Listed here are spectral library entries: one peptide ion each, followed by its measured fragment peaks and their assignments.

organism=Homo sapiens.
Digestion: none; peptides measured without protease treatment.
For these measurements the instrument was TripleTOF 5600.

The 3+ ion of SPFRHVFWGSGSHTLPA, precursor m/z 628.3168
110.075 34
159.091 24 W immonium
159.096 16
187.107 100 y2
187.113 30
235.071 16
239.153 41
239.165 19
256.117 17
257.196 19
257.207 15
309.165 19
369.161 26
373.191 15
373.225 23
421.212 17
436.226 15
436.233 24 b7 2+
567.326 22
619.307 23
625.311 40 b5
625.331 26 y6
625.341 18
724.389 56 b6
783.369 33 b14-H2O 2+
783.381 21
783.397 23
792.395 28 b14 2+
848.915 25 b15 2+
848.929 26
848.944 25
848.951 34
912.443 19
1012.483 33 y10
1037.515 20
1051.641 15
1057.563 17 b8
1061.601 15
1114.583 22 b9
1275.651 15
1355.683 20
1464.711 25 b13-H2O
1507.725 19
1511.735 21
1517.669 18
1537.657 18
1539.769 38
1564.703 23
1583.734 53 b14
1583.796 20
1651.773 32
1678.832 53 b15-H2O
1696.790 20 b15
1776.932 15
1841.953 20
1845.305 15
1881.906 62
1968.914 15
2064.117 21
2189.091 25
2220.872 25
2304.979 16
2320.923 16
2543.749 34
Confidence in the match: secure

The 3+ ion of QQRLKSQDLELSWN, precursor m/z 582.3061
130.067 21
130.073 14
133.060 57 y1
159.093 98 W immonium
246.123 21
257.200 37
263.151 18
265.128 15
274.119 26
285.084 26
285.091 15
302.114 23 y2-NH3
340.154 16
413.228 25 b3
431.234 16
502.234 15 y4-NH3
532.275 16
603.232 17
713.895 26 b12 2+
713.904 22
792.934 18
806.942 28 b13 2+
869.484 15 b7
935.508 14
981.542 16
1036.536 14
1051.630 17
1051.639 17
1053.564 16
1085.688 20
1097.606 15 b9
1139.618 17
1166.682 15
1208.640 26 b10-H2O
1208.659 21
1226.672 15 b10
1295.615 16
1321.766 26 b11-H2O
1322.729 19 b11-NH3
1339.689 16
1339.751 62 b11
1389.644 20
1390.807 15
1391.769 29
1398.756 16
1408.739 32 b12-H2O
1408.781 58
1426.744 54
1426.780 76 b12
1576.804 40
1594.828 39 b13-H2O
1594.851 45
1594.887 31
1612.816 34
1612.840 100 b13
1612.896 75
1726.881 17
1743.830 14
1743.845 43
1743.918 14
1743.940 14
1744.970 35
1745.012 17
2324.819 20
Confidence in the match: secure